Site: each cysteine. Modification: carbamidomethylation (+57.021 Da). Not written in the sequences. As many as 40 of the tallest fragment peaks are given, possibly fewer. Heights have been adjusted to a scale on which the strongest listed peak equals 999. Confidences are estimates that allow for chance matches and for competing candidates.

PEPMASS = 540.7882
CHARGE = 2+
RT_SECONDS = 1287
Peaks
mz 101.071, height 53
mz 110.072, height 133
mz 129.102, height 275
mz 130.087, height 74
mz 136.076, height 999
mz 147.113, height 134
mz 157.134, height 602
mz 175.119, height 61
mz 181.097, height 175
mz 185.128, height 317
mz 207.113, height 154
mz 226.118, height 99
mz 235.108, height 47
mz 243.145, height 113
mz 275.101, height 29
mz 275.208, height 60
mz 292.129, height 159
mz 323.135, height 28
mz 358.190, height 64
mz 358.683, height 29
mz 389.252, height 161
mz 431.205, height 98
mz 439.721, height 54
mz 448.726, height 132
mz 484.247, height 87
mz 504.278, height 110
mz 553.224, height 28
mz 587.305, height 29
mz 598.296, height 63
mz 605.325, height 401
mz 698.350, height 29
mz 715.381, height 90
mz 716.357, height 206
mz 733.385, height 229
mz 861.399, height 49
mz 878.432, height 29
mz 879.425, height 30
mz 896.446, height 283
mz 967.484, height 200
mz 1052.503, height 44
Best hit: LAYQTDNKK (very high)
Formula: C47H77N13O16 | Calculated monoisotopic mass: 1079.5611 Da | Precursor mass error: +0.7 ppm | Matched intensity: 85% | Protein match: Tetratricopeptide repeat protein 19, mitochondrial (TTC19, Q6DKK2) | Measured neutral mass: 1079.562 Da | Order taken from the database: none
Assignments: {"147.11": "y1", "275.21": "y2", "389.25": "y3", "504.28": "y4", "605.33": "y5", "733.39": "y6", "896.45": "y7", "448.73": "y7^2+", "967.48": "y8", "484.25": "y8^2+", "185.13": "b2", "129.10": "y1-18", "130.09": "y1-17", "715.38": "y6-18", "716.36": "y6-17", "358.19": "y6-18^2+", "358.68": "y6-17^2+", "878.43": "y7-18", "879.43": "y7-17", "439.72": "y7-18^2+", "157.13": "a2", "207.11": "int. AY-28", "235.11": "int. AY", "243.15": "int. NK", "292.13": "int. YQ", "101.07": "immonium Q", "136.08": "immonium Y"}

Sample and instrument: The sample analysed here came from Homo sapiens. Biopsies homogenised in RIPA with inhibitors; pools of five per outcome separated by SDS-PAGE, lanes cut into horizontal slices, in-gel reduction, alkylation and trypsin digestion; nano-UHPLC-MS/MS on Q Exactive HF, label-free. Experimental condition: run type: fraction series; material: kidney cortex biopsy, pooled; fraction: gel slice 16. The protease here was trypsin. These spectra were measured on Q Exactive HF.